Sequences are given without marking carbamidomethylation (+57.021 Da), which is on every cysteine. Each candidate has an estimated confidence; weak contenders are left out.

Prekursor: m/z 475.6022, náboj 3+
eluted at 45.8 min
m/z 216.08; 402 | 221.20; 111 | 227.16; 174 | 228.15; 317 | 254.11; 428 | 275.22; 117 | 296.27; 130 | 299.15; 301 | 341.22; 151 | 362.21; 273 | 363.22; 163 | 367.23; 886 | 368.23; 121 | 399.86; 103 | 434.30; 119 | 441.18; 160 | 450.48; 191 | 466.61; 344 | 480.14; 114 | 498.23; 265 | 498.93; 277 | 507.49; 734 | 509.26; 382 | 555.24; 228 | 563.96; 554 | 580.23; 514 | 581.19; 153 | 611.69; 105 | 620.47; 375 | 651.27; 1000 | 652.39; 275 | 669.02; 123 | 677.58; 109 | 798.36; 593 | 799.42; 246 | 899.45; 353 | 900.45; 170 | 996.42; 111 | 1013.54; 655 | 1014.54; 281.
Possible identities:
* ANLINTFAAFSKK (confidence 99%)
Mods: none
Explained intensity: 67%
Cleavages seen: 11 of 12
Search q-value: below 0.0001
Protein: Putative NAD(P)H nitroreductase YfhC (yfhC, O31571)
Position in protein: 67-79
Protein's organism: Bacillus subtilis
Measured neutral mass: 1423.785 Da
Residues whose order the peaks leave open: none
Labelled peaks: 275.22 [y2], 362.21 [y3], 509.26 [y4], 580.23 [y5], 651.27 [y6], 798.36 [y7], 399.86 [y7++], 899.45 [y8], 450.48 [y8++], 1013.54 [y9], 507.49 [y9++], 563.96 [y10++], 620.47 [y11++], 677.58 [y12++], 299.15 [b3], 441.18 [y8-H2O++], 996.42 [y9-NH3], 498.23 [a5 or y9-H2O++], 555.24 [y10-NH3++ or y10-H2O++], 581.19 [y5 isotope], 652.39 [y6 isotope], 799.42 [y7 isotope], 900.45 [y8 isotope], 1014.54 [y9 isotope]

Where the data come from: Organism: Bacillus subtilis subsp. subtilis NCIB 3610 = ATCC 6051 = DSM 10. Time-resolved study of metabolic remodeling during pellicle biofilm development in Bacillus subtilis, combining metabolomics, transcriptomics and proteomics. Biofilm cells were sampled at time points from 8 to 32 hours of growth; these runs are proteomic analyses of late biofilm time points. Experimental condition: strain: NCIB 3610; material: pellicle biofilm cells; time: 32 h. Proteolysis was carried out with trypsin. Spectra were acquired by HCD fragmentation. The fragment scans are low resolution (about ±0.5 m/z).